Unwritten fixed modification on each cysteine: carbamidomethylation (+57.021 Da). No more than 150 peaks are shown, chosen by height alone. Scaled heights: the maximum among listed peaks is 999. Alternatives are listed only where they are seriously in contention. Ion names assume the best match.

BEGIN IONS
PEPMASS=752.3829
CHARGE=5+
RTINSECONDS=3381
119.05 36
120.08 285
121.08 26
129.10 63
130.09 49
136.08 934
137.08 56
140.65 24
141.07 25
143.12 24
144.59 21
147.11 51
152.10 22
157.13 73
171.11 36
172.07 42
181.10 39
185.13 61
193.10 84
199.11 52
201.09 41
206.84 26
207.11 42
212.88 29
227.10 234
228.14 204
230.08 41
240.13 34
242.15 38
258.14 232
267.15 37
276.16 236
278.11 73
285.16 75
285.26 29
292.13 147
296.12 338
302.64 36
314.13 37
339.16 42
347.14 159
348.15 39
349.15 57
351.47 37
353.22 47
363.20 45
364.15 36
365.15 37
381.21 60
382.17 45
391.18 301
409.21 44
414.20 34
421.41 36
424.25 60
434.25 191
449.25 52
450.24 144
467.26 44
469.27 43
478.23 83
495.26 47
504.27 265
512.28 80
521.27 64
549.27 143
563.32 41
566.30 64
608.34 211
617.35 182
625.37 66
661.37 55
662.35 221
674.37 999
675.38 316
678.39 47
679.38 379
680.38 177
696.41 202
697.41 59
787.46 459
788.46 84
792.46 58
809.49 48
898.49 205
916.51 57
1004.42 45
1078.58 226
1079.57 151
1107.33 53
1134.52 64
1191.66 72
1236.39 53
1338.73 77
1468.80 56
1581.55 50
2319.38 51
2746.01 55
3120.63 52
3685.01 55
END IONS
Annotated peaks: y1 +K = 147.11; y2 +E = 276.16; y3 +D = 391.18; y4 +L = 504.27; y5 +L = 617.35; y6 +G = 674.37; y7 +I = 787.46; y9 +YQ = 1078.58; y10 +L = 1191.66; y11 +F = 1338.73; b2 +IN = 228.14; b5 +LNG = 512.28; b6 +I = 625.37; b7 +A = 696.41; b8 +I = 809.49; y1-H2O = 129.10; y1-NH3 = 130.09; y2-H2O = 258.14; y8-NH3 = 898.49; y8-H2O++ = 449.25; y11-NH3++ = 661.37; b5-NH3 = 495.26; b6-NH3 = 608.34; b7-H2O = 678.39; b7-NH3 = 679.38; b8-NH3 = 792.46; int GI-CO = 143.12; int IA-CO = 157.13; int GI = 171.11; int NG = 172.07; int IA = 185.13; int PE-CO = 199.11; int AE = 201.09; int PE = 227.10; int GDG = 230.08; int QI = 242.15; int GGY = 278.11; int LNG = 285.16; int YQ = 292.13; int PES-H2O = 296.12; int PES = 314.13; int AEF = 348.15; int GGYA = 349.15; int YAE = 364.15; immonium F = 120.08; immonium Y = 136.08; immonium F isotope = 121.08; immonium Y isotope = 137.08; y6 isotope = 675.38; b7-NH3 isotope = 680.38; b7 isotope = 697.41; y7 isotope = 788.46
Top hit: INLNGIAIGDGYSDPESIIGGYAEFLYQIGLLDEK (90%)
PTMs: none
Formula: C171H261N39O56
Calculated monoisotopic mass: 3756.8774 Da
Precursor mass error: +0.2 ppm
Bonds covered: 15 of 34
Source protein: Probable serine carboxypeptidase CPVL (CPVL, Q9H3G5)
Species: Homo sapiens
Order taken from the database: I1-N2, L3-G5, G9-E24, Y27-Q28

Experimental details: This sample is of Homo sapiens origin. Cleaved with trypsin. Peptides were fragmented with HCD.